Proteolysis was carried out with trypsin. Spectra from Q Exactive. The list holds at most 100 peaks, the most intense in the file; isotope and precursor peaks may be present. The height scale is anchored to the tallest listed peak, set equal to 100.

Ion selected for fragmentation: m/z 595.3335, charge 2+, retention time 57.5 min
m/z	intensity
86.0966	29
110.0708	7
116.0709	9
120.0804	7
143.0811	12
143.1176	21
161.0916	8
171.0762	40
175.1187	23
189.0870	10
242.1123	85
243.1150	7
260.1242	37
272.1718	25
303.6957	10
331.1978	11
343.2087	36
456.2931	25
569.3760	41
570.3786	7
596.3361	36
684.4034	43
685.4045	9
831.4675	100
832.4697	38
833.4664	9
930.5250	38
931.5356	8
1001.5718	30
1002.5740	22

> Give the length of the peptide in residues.
11 amino acid residues.

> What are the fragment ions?
| m/z | ion |
|---|---|
| 175.12 | y1 +R |
| 272.17 | y2 +P |
| 343.21 | y3 +A |
| 456.29 | y4 +L |
| 569.38 | y5 +L |
| 684.40 | y6 +D |
| 831.47 | y7 +F |
| 1001.57 | y9 +AV |
| 189.09 | b2 +ST |
| 260.12 | b3 +A |
| 171.08 | b2-H2O |
| 242.11 | b3-H2O |
| 161.09 | a2 |
| 86.10 | L/I immonium |
| 120.08 | F immonium |
| 243.12 | b3-H2O iso1 |
| 570.38 | y5 iso1 |
| 685.40 | y6 iso1 |
| 832.47 | y7 iso1 |
| 833.47 | y7 iso2 |
| 1002.57 | y9 iso1 |

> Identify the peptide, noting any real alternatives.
{"STAVFDLLAPR": 0.99}

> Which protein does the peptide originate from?
Sporulation and cell division protein SsgA (RAM_27150, A0A9R0P0A2), residues 10 to 20.

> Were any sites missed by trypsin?
Missed sites: 0.

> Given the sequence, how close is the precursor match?
The m/z calculates to 595.3324, so the error is +1.8 ppm.